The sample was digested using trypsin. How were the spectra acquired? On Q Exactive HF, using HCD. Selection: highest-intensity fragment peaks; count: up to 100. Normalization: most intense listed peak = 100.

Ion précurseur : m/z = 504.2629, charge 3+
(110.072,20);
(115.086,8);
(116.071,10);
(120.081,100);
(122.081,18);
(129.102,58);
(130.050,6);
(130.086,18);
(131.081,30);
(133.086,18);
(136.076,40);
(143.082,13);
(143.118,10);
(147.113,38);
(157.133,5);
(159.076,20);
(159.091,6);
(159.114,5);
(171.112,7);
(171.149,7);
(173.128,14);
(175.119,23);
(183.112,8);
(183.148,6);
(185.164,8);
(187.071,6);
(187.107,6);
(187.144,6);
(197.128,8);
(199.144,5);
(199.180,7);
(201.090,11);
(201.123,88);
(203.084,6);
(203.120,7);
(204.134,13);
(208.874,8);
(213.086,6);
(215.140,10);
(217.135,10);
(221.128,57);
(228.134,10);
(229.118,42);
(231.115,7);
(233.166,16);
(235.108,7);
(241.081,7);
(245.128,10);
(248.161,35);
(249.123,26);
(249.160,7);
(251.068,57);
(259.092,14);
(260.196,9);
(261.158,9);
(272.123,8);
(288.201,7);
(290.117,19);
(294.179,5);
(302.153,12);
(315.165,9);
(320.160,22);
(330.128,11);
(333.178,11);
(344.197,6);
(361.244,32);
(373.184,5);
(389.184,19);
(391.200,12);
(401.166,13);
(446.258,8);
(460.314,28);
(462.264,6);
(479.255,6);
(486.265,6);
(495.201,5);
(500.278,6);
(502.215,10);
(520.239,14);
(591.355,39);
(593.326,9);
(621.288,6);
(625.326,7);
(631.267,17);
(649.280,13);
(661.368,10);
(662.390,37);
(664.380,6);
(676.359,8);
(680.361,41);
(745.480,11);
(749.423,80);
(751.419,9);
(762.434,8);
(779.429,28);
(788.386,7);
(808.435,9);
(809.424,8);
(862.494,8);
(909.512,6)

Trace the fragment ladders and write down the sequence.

Charge 3+ and m/z 504.2629 put the neutral mass of the precursor at 1509.767 Da.

y ions read from the C-terminal end; the starting point is water plus a proton (19.018):
y1 147.113: +128.095 = K
y2 248.161: +101.048 = T
y3 361.244: +113.083 = L/I
y4 460.314: +99.070 = V
y5 591.355: +131.041 = M
y6 662.390: +71.035 = A
y7 749.423: +87.033 = S
The gap from the last y ion to the whole peptide (MH+) is 761.35, which corresponds to a gap (residues unknown)

Beginning at a proton (1.007), read the b ions from the N-terminus:
b2 249.123: +248.116 = a gap that could be F + T
b3 320.160: +71.037 = A
b4 391.200: +71.040 = A
b5 520.239: +129.039 = E
b6 649.280: +129.041 = E

The complement of y 749.423 lies 113.08 from b 649.280: L/I

From these steps alone: {248.116}AAEELSAMVLTK. Read L as L or I.

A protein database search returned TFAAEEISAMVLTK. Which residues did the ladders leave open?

248.116: TF, 248.116 by calculation
Total: 1509.775 Da calculated, 1509.767 Da from the precursor.

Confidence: 0.90
Fragment matches:
  147.113 y1
  248.161 y2
  361.244 y3
  460.314 y4
  591.355 y5
  662.390 y6
  749.423 y7
  249.123 b2
  320.160 b3
  391.200 b4
  520.239 b5
  649.280 b6
  129.102 y1-18
  130.086 y1-17
  116.071 y2-17(2+)
  231.115 b2-18
  302.153 b3-18
  373.184 b4-18
  631.267 b6-18
  221.128 a2
  621.288 a6
  272.123 internal-AAE
  290.117 internal-SAM
  330.128 internal-AEE
  344.197 internal-MVL
  389.184 internal-SAMV
  401.166 internal-AAEE
  120.081 F immonium
Further peaks fit a co-eluting peptide: DLVSFIEGK (2+, m/z 504.27): y2 204.134, b2 229.118, y3 333.178, y4 446.258, y5 593.326, y6 680.361, y7 779.429